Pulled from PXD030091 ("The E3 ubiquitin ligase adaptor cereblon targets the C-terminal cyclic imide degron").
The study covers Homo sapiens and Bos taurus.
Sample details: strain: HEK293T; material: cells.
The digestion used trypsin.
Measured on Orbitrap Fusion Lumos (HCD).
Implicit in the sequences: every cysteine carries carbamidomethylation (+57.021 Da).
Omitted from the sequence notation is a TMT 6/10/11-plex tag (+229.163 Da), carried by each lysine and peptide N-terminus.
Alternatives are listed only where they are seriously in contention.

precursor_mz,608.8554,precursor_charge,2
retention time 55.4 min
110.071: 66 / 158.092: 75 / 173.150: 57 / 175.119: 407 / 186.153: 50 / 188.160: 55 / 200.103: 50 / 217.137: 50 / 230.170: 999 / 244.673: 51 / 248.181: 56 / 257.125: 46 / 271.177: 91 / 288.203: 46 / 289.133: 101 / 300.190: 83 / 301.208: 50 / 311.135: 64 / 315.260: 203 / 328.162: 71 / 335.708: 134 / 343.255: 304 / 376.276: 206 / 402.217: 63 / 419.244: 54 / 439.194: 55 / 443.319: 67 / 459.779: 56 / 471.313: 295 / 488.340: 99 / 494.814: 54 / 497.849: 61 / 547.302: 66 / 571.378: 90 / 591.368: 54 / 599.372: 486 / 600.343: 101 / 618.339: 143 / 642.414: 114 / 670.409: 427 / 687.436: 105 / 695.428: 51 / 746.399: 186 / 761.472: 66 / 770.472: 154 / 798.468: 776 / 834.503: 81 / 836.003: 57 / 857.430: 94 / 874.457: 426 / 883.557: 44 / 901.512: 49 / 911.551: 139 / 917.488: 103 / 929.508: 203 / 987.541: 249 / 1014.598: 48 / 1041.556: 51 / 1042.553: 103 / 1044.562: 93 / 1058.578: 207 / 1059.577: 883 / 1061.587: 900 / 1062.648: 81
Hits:
1. LQQAQMLR (85%)
2. LQQAQLMR (15%)
Formula: C49[13C]4H94N15[15N]O14S | Monoisotopic mass: 1215.6961 Da | Explained intensity: 57% | Bonds covered: 7 of 7 | Measured neutral mass: 1215.696 Da
Ions assigned for the first candidate:
110.071: 66 [?] / 158.092: 75 [y1-NH3] / 173.150: 57 [?] / 175.119: 407 [y1] / 186.153: 50 [?] / 188.160: 55 [?] / 200.103: 50 [internal QA] / 217.137: 50 [?] / 230.170: 999 [whole tag] / 244.673: 51 [?] / 248.181: 56 [?] / 257.125: 46 [internal QQ] / 271.177: 91 [y2-NH3] / 288.203: 46 [y2] / 289.133: 101 [?] / 300.190: 83 [?] / 301.208: 50 [?] / 311.135: 64 [?] / 315.260: 203 [a1] / 328.162: 71 [internal QQA] / 335.708: 134 [?] / 343.255: 304 [b1] / 376.276: 206 [?] / 402.217: 63 [y3-NH3] / 419.244: 54 [y3] / 439.194: 55 [?] / 443.319: 67 [a2] / 459.779: 56 [?] / 471.313: 295 [b2] / 488.340: 99 [?] / 494.814: 54 [?] / 497.849: 61 [?] / 547.302: 66 [y4] / 571.378: 90 [a3] / 591.368: 54 [?] / 599.372: 486 [b3] / 600.343: 101 [p-NH3^2] / 618.339: 143 [y5] / 642.414: 114 [a4] / 670.409: 427 [b4] / 687.436: 105 [?] / 695.428: 51 [?] / 746.399: 186 [y6] / 761.472: 66 [?] / 770.472: 154 [a5] / 798.468: 776 [b5] / 834.503: 81 [?] / 836.003: 57 [?] / 857.430: 94 [y7-NH3] / 874.457: 426 [y7] / 883.557: 44 [?] / 901.512: 49 [a6] / 911.551: 139 [?] / 917.488: 103 [?] / 929.508: 203 [b6] / 987.541: 249 [?] / 1014.598: 48 [?] / 1041.556: 51 [?] / 1042.553: 103 [?] / 1044.562: 93 [?] / 1058.578: 207 [?] / 1059.577: 883 [?] / 1061.587: 900 [?] / 1062.648: 81 [?]